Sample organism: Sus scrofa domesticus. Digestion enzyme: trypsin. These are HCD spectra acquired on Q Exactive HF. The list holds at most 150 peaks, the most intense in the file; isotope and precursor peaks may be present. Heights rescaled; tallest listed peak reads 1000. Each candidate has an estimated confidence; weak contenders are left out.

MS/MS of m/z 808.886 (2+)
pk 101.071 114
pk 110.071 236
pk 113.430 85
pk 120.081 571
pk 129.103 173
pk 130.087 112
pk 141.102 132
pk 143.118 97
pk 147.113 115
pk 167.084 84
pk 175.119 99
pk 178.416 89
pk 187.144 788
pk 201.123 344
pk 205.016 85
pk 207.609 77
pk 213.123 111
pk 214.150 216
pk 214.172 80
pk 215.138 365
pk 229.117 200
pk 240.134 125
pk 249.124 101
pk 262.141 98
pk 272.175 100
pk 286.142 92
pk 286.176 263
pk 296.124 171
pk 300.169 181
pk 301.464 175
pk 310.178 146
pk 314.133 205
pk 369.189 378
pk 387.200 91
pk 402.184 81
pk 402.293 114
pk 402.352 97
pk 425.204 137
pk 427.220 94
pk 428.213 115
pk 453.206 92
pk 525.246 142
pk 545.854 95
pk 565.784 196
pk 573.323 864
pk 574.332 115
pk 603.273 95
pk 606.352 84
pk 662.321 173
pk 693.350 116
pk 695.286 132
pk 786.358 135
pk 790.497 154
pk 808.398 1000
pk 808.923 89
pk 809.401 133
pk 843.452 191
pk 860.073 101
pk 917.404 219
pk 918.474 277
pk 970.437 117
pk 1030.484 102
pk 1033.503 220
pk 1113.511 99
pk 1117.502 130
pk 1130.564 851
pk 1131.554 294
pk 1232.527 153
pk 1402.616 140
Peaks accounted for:
147.113: y1 +K
262.141: y2 +D
425.204: y3 +Y
970.437: y8
1117.502: y9 +F
1232.527: y10 +D
1402.616: y12 +AV
215.138: b2 +TI
286.176: b3 +A
129.103: y1-H2O
130.087: y1-NH3
187.144: a2
120.081: imm. F
Rank 1: TIAVDFTSEDIYDK (high)
Formula: C72H109N15O27 | Calculated monoisotopic mass: 1615.7617 Da | Intensity explained: 24% | Backbone bonds with an ion: 8 of 13 | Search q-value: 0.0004 | Precursor neutral mass: 1615.757 Da